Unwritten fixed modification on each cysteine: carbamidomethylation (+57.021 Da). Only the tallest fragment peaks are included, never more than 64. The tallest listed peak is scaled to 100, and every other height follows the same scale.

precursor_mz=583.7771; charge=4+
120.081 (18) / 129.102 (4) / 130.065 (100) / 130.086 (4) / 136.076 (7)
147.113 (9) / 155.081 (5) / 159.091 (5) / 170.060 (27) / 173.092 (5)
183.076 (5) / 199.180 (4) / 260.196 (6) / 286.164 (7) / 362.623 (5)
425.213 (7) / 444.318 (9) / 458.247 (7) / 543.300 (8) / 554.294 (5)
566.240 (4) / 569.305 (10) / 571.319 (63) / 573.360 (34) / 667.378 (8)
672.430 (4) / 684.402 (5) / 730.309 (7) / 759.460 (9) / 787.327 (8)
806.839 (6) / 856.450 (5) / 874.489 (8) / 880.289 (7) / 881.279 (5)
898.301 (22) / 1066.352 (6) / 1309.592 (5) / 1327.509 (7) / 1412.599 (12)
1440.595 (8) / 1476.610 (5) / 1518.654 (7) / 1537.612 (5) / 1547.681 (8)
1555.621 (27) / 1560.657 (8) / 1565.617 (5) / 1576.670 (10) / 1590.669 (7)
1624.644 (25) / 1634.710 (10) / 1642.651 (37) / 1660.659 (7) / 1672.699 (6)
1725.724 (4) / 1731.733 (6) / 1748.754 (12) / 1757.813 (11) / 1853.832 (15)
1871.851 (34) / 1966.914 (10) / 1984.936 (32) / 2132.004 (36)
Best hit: EAFLNTEDKGDSLDSVEALIK and a calcium ion in place of two protons (+37.947 Da), position not fixed by the fragments (strong, 90%)
Protein: Spectrin alpha chain, non-erythrocytic 1 (SPTAN1, Q13813)
Location: 1465-1485
Peaks accounted for:
120.081,imm. F
129.102,y1-H2O
130.086,y1-NH3
147.113,y1
173.092,a2
183.076,b2-H2O
260.196,y2
444.318,y4
573.360,y5
672.430,y6
759.460,y7
787.327,b14^2+
874.489,y8
1327.509,b12-H2O
1440.595,b13-H2O
1555.621,b14-H2O
1642.651,b15-H2O
1660.659,b15
1757.813,y16
1853.832,y17-H2O
1871.851,y17
1966.914,y18-H2O
1984.936,y18
2132.004,y19

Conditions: Sample organism: Homo sapiens. Conditions of this sample: strain: Jurkat T cells with Raji B cells; material: cell lysate; extract: Strep-Tactin affinity purification of PD-1 complexes. Protease used: trypsin. Instrument: Orbitrap Fusion Lumos. Note that fragments of known charge are reported as if singly charged.